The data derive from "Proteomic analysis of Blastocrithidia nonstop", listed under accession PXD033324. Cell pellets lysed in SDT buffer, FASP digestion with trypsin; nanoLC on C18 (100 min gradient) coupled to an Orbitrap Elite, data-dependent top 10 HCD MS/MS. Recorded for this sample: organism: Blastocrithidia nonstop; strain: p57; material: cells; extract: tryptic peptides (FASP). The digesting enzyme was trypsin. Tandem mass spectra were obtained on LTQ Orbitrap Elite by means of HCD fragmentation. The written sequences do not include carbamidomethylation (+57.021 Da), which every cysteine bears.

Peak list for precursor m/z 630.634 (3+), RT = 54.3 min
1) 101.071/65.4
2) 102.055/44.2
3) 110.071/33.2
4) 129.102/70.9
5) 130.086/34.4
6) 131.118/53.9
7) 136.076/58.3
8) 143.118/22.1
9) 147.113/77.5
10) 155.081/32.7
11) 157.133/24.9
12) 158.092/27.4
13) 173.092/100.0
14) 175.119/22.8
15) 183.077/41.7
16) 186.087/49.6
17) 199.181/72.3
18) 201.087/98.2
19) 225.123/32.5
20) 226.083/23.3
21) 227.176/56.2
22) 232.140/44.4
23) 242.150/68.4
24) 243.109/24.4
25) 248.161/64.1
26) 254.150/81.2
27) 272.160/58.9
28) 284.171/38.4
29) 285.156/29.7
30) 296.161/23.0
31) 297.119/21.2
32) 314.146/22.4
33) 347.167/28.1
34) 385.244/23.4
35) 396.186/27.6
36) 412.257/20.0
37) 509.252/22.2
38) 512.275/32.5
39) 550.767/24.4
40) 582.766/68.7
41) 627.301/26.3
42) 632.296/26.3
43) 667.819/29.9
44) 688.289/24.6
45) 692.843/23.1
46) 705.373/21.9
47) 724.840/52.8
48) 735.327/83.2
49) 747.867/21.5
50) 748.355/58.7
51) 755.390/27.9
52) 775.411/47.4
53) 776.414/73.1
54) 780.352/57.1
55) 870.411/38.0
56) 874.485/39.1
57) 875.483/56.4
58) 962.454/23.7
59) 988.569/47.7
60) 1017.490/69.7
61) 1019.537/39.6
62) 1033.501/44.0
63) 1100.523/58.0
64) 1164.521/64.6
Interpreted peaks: 147.113 (y1 +K); 248.161 (y2 +T); 512.275 (y4 +TY); 755.390 (y6 +KD); 870.411 (y7 +D); 1017.490 (y8 +F); 509.252 (y8^2); 1164.521 (y9 +M[Oxidation]); 582.766 (y9^2); 667.819 (y11^2 +AV); 724.840 (y12^2 +N); 201.087 (b2 +EA); 627.301 (b6); 632.296 (b11^2); 129.102 (y1-H2O); 130.086 (y1-NH3); 1100.523 (y9-CH4SO); 550.767 (y9-CH4SO^2); 692.843 (y12-CH4SO^2); 780.352 (y13-NH3^2); 183.077 (b2-H2O); 296.161 (b3-H2O); 102.055 (a1); 173.092 (a2); 285.156 (internal NAV); 314.146 (internal QNA); 101.071 (immonium Q); 136.076 (immonium Y)
Matches:
- EALQNAVM[Oxidation]FDKDTYTK: 99%
Modifications: oxidation on M8
Molecular formula: C82H128N20O29S
Monoisotopic mass: 1888.8877 Da
Cleavages seen: 12 of 15
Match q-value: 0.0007
Neutral mass: 1888.880 Da
Order not shown by the fragments: E1-A2, L3-Q4, T13-Y14